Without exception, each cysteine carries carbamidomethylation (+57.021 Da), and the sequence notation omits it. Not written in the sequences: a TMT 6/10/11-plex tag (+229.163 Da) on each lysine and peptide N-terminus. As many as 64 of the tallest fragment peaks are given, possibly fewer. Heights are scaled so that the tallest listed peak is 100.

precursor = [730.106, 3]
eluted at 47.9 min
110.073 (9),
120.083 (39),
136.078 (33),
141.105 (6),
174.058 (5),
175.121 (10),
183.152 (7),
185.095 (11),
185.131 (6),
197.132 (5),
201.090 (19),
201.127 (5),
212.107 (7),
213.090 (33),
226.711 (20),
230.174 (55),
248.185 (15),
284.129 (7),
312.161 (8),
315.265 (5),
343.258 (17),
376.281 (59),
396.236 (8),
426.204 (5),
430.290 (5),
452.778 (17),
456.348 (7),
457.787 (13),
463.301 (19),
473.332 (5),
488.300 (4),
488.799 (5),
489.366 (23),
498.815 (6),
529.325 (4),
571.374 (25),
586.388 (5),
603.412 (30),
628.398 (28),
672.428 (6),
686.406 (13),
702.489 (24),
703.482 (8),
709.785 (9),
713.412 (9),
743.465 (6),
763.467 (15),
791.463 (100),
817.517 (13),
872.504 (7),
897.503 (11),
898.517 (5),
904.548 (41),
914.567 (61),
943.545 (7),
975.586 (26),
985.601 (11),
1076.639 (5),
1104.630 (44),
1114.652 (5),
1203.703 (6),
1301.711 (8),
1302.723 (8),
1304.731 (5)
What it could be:
1. LIDGYLAEVAPDVNLK [99%]
PTMs: only the fixed ones
Theoretical neutral mass: 2187.2557 Da
Matched intensity: 71%
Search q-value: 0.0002
Neutral mass: 2187.296 Da
Peaks accounted for:
ion	m/z
b5	791.463
y6	914.567
y1	376.281
cleaved tag	230.174
b8	1104.630
b6	904.548
imm. Y	136.078
int PD	213.090
y3	603.412
b4	628.398
b7	975.586
b3	571.374
y4	702.489
y2	489.366
int AE	201.090
b1	343.258
a5	763.467
y5	817.517
y6(2+)	457.787
int PD-CO	185.095
y7	985.601
y4 isotope	703.482
int PDV	312.161
int APD	284.129
b2	456.348
b9	1203.703
int LA	185.131
a8	1076.639
int PDVN	426.204
a1	315.265
y3-NH3	586.388

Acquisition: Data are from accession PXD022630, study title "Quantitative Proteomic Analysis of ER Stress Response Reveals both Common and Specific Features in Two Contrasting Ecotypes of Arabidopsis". The sample comes from Arabidopsis thaliana. Proteolysis: trypsin. Acquisition: HCD on Q Exactive.